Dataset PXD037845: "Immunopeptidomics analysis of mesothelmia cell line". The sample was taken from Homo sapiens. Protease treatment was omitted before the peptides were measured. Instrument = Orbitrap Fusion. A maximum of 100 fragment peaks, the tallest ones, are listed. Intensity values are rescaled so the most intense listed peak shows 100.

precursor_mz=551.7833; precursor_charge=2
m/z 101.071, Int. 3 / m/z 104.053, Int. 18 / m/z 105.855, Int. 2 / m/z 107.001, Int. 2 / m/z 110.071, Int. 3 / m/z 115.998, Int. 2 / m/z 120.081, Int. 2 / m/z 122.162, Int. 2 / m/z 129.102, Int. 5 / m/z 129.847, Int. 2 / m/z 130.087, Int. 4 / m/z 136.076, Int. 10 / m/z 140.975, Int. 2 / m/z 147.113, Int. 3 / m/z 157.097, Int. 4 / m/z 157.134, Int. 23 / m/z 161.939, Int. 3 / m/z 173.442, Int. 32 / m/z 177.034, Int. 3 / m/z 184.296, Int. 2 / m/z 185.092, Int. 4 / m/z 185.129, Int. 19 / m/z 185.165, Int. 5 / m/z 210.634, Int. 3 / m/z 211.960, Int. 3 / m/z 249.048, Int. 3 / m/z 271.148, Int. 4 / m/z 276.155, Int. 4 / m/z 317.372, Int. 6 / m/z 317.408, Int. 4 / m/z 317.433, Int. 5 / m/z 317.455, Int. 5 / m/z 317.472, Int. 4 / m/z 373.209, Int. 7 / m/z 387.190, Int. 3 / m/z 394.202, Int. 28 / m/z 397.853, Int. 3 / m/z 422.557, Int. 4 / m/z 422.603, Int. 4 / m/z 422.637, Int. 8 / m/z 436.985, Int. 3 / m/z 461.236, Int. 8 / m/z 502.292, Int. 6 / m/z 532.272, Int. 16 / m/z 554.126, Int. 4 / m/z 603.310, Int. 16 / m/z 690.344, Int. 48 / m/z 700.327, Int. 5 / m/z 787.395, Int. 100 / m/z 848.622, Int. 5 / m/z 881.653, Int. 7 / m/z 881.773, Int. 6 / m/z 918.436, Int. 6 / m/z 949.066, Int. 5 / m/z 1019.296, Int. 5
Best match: ALMPSAAGQEK
Conf.: almost certain
Molecular formula: C46H79N13O16S | Calculated mass: 1101.5488 Da | Error: +2.9 ppm | From protein: ATP-dependent RNA helicase DHX8 (DHX8, Q14562) | Residues: 151-161 | Species: Homo sapiens | Observed mass: 1101.552 Da | Order not shown by the fragments: A1-L2, G8-Q9
Assignments: 101.071 is imm(Q), 104.053 is imm(M), 129.102 is y1-H2O, 130.087 is y1-NH3, 147.113 is y1, 157.097 is int. PS-CO, 157.134 is a2, 185.092 is int. PS, 185.129 is b2, 276.155 is y2, 387.190 is y3-NH3, 394.202 is y8++, 461.236 is y4, 532.272 is y5, 603.310 is y6, 690.344 is y7, 787.395 is y8, 918.436 is y9